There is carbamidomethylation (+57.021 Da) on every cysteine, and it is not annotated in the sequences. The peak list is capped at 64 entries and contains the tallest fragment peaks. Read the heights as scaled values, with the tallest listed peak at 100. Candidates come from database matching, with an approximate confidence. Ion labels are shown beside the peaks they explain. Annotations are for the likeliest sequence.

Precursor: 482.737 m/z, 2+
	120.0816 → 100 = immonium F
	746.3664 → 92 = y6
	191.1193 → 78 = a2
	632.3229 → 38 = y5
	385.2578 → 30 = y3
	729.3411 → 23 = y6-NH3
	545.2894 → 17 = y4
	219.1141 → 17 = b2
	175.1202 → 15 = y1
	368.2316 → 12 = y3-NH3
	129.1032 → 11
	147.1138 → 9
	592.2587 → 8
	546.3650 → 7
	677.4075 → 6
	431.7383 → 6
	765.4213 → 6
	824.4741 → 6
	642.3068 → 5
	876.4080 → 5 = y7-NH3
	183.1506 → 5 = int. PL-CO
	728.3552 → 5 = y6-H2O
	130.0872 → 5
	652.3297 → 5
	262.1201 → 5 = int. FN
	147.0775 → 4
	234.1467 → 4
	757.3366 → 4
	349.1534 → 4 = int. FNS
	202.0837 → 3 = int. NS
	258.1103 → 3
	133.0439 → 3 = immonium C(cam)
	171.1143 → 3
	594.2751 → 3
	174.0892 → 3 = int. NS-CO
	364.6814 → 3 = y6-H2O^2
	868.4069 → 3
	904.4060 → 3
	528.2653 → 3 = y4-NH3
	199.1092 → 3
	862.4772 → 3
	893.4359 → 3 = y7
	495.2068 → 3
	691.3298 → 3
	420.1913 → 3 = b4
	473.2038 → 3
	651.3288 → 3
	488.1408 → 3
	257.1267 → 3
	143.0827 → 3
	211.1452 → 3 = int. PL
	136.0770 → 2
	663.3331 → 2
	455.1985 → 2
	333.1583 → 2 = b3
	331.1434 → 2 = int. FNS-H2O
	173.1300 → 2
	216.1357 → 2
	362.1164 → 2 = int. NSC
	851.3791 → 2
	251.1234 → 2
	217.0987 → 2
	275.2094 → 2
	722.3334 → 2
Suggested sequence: AFNSCPLR
Assignment confidence: very high
Close rivals: nothing close
Mods: only the fixed ones; Share of listed intensity explained: 76%; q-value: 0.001; Organism: Trichoplusia ni; Termini: one end was not made by the enzyme

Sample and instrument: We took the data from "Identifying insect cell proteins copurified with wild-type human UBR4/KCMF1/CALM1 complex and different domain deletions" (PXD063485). The specimen is from Trichoplusia ni. Sample conditions: strain: High Five cells; material: purified recombinant human UBR4/KCMF1/CALM1 complex with copurified insect proteins; extract: HisTrap affinity and size-exclusion purification. Proteins were digested with trypsin. Mass spectrometer Orbitrap Exploris 480, fragmentation HCD.